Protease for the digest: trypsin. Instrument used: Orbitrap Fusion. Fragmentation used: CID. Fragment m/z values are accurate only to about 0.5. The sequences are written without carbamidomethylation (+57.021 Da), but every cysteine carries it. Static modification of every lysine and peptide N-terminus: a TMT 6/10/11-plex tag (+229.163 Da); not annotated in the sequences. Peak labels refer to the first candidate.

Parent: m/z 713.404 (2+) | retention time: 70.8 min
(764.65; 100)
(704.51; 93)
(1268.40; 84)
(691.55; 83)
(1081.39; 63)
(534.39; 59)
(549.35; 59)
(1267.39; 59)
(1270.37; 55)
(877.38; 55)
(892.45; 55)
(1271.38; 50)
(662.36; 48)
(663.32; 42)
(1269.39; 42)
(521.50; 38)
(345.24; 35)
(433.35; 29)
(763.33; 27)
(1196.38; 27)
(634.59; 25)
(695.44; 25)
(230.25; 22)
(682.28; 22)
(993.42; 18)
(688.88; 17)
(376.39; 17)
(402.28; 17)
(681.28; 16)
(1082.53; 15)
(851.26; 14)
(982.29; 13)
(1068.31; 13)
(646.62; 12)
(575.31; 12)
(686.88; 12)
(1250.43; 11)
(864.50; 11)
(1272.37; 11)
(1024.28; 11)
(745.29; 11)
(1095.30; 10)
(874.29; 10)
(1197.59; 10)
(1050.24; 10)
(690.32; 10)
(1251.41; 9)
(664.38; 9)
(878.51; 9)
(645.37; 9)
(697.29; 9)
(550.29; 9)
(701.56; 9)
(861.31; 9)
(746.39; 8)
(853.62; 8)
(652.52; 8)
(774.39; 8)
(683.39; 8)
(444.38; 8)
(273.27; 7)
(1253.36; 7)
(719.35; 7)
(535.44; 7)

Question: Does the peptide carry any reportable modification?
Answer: No modifications to list.

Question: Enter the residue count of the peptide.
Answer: It has 9 residues.

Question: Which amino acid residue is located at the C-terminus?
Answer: Lysine, i.e. K.

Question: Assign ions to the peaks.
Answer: 345.24 = b1, 376.39 = y1, 402.28 = b2, 433.35 = y2, 521.50 = a3, 534.39 = y3, 535.44 = y3 isotope, 549.35 = b3, 550.29 = b3 isotope, 662.36 = b4, 704.51 = precursor-H2O^2+, 745.29 = b5-H2O, 763.33 = b5, 764.65 = y5, 864.50 = a6, 877.38 = y6, 878.51 = y6 isotope, 892.45 = b6, 993.42 = b7, 1081.39 = y8, 1082.53 = y8 isotope

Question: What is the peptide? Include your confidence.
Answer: {"DGFLTETGK": 0.99}

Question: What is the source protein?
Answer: Zinc finger ZZ-type and EF-hand domain-containing protein 1 (ZZEF1, O43149), residues 557 to 565.

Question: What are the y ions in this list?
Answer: y1, y2, y3, y5, y6 and y8.

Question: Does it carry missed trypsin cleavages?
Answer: None present.